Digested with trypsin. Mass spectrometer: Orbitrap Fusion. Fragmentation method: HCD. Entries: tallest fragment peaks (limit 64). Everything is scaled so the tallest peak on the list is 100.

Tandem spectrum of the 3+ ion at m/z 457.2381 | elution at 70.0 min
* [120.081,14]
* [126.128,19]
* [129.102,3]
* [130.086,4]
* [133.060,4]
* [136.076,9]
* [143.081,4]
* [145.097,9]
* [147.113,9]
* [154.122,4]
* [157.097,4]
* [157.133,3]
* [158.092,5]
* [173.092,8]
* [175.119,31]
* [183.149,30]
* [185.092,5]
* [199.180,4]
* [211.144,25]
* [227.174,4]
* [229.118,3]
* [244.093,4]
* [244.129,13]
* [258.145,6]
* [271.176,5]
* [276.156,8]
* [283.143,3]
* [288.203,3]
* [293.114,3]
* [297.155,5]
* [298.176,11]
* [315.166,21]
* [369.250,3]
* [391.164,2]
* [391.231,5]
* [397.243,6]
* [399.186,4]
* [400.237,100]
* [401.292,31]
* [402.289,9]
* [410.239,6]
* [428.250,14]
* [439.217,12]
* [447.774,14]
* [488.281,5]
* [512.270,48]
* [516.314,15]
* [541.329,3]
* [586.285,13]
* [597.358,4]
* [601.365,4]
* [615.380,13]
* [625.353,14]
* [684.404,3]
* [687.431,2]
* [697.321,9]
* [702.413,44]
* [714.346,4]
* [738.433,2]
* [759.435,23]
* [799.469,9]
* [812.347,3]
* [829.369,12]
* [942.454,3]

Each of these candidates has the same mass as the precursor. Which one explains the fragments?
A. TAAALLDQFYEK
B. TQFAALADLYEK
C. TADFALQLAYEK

(A)
For the b and y ions, the match counts are 12 for A, 3 for B and 4 for C.

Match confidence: very high
Peak annotations: 120.081: immonium F | 129.102: y1-H2O | 130.086: y1-NH3 | 136.076: immonium Y | 145.097: a2 | 147.113: y1 | 173.092: b2 | 244.129: b3 | 258.145: y2-H2O | 276.156: y2 | 297.155: b4-H2O | 315.166: b4 | 369.250: int AALL | 391.164: int DQF | 410.239: b5-H2O | 428.250: b5 | 439.217: y3 | 541.329: b6 | 586.285: y4 | 697.321: y5-NH3 | 714.346: y5 | 812.347: y6-NH3 | 829.369: y6 | 942.454: y7